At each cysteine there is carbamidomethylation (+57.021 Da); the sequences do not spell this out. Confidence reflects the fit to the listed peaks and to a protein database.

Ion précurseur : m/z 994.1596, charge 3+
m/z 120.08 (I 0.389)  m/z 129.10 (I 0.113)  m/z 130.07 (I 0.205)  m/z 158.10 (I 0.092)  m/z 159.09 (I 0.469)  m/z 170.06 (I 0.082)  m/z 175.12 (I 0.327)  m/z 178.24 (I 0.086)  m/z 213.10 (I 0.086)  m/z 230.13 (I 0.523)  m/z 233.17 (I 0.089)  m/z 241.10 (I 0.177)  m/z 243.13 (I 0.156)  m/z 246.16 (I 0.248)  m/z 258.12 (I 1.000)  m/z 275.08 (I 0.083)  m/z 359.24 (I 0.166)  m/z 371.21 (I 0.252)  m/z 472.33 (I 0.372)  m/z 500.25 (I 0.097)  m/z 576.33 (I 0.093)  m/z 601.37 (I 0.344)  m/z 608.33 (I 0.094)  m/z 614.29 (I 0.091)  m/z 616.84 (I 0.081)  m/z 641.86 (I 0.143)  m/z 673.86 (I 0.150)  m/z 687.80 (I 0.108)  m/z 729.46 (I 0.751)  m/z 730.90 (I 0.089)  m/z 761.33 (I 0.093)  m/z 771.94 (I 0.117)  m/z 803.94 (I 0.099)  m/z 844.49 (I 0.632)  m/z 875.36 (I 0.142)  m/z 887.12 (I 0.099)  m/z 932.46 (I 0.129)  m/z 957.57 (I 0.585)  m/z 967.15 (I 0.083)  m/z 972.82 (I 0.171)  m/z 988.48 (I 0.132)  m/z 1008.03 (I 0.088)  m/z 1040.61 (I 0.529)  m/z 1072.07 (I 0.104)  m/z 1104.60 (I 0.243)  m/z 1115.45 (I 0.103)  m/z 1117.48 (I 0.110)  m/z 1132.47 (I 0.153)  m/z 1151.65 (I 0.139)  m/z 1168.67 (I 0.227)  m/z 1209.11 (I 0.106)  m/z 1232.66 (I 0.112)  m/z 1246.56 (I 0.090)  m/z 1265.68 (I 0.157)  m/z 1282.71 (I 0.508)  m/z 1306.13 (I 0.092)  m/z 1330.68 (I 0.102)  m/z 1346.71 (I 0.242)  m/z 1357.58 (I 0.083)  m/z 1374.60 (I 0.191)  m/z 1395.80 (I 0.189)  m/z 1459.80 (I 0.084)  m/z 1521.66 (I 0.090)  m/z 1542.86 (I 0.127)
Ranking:
* WALENCKDDLEFLNQM[Oxidation]IDKELIAR (confidence 99%)
Modified residues: oxidation on M16; Molecular formula: C130H206N34O42S2; Calculated mass: 2979.4470 Da; Error: +3.3 ppm; Matched intensity: 80%; Bonds covered: 18 of 23; Species: Prevotella intermedia; Neutral mass: 2979.457 Da; Order not shown by the fragments: W1-A2, C6-D9, L10-E11
Peak identities:
120.08 F immonium
159.09 W immonium
175.12 y1
230.13 a2
243.13 internal LE
246.16 y2
258.12 b2
275.08 internal NC
359.24 y3
371.21 b3
472.33 y4
500.25 b4
601.37 y5
608.33 y10-NH3 2+
614.29 b5
616.84 y10 2+
641.86 y11-CH4SO 2+
673.86 y11 2+
687.80 b11 2+
729.46 y6
771.94 y13-CH4SO 2+
803.94 y13 2+
844.49 y7
957.57 y8
972.82 prec-CH4SO 3+
988.48 prec-NH3 3+
1040.61 y9-CH4SO
1104.60 y9
1115.45 b9-NH3
1132.47 b9
1168.67 y10-CH4SO
1232.66 y10
1246.56 b20-NH3 2+
1282.71 y11-CH4SO
1346.71 y11
1357.58 b11-NH3
1374.60 b11
1395.80 y12-CH4SO
1459.80 y12
1521.66 b12
1542.86 y13-CH4SO

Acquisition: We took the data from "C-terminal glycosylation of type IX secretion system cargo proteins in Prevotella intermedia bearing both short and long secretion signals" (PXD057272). The sample was sourced from Prevotella intermedia ATCC 25611 = DSM 20706. Recorded for this sample: strain: ATCC 25611; medium: brain-heart infusion and tryptic soy broth with hemin, vitamin K and cysteine; time: 24 h growth. The protein sample was treated with trypsin for digestion. Spectrometer: Orbitrap Fusion Lumos.